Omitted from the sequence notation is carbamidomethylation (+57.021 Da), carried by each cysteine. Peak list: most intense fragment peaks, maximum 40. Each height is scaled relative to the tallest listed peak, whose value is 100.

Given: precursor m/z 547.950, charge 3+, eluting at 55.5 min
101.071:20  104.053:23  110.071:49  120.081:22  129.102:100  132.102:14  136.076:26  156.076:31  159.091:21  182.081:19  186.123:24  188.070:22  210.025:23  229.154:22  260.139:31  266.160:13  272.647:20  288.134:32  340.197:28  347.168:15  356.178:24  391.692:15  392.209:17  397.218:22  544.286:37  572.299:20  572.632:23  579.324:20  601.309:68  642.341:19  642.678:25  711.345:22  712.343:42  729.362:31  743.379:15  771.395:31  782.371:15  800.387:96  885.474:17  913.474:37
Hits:
  EERNVTAIQGPGGKW: 0.90
PTMs: none
Intensity explained: 40%
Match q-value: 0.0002
From protein: Isocitrate dehydrogenase [NAD] subunit alpha, mitochondrial (IDH3A, P50213)
Protein positions: 64-78
Protein's organism: Homo sapiens
Observed mass: 1640.828 Da
Stretches of unproven order: E1-A7, P11-W15
Annotated peaks: 544.286 = y5, 272.647 = y5++, 601.309 = y6, 800.387 = b7, 913.474 = b8, 712.343 = y7-NH3, 711.345 = b6-H2O, 356.178 = b6-H2O++, 782.371 = b7-H2O, 391.692 = b7-H2O++, 885.474 = a8, 340.197 = int PGGK, 101.071 = immonium Q, 159.091 = immonium W

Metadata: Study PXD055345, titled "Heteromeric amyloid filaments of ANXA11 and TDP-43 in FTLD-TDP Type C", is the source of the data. Species of origin: Homo sapiens. Experimental condition: material: prefrontal cortex, sarkosyl-insoluble filament extract; clinical group: FTLD-TDP type C; extract: sarkosyl-insoluble, chymotrypsin digest; fraction: 3. Enzymatic digestion was performed using chymotrypsin. How were the spectra acquired? On Q Exactive Plus, using HCD.